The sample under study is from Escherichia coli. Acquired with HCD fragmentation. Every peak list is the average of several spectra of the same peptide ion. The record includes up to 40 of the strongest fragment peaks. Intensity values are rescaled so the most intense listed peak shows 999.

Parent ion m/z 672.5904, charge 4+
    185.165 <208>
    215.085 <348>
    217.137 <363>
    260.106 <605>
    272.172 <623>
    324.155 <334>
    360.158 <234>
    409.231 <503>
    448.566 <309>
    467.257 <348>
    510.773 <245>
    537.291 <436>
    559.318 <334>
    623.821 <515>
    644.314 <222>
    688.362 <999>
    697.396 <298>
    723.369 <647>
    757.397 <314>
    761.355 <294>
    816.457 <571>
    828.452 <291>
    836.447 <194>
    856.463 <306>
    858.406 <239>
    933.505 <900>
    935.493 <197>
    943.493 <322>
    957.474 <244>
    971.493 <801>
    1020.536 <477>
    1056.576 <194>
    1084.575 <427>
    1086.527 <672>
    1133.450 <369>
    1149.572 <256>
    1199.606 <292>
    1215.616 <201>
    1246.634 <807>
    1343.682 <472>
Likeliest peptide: GAMLDVFN[+0.9840]REPLPPESPLWQHPR, 99%
Elemental formula: C122H183N33O34S; Bond coverage: 11 of 22; Source protein: Glyoxylate/hydroxypyruvate reductase A (ghrA, P75913); Location: 247-269; Taxon: Escherichia coli
What each peak is:
933.505	y7+
1246.634	y10+
723.369	y5+
272.172	y2+
260.106	b3+
623.821	y10++
409.231	y3+
1020.536	y8+
1343.682	y11+
537.291	y4+
467.257	y7++
324.155	int(PPE)
448.566	y11+++
1149.572	y9+
510.773	y8++
360.158	int(MLD)
836.447	y6+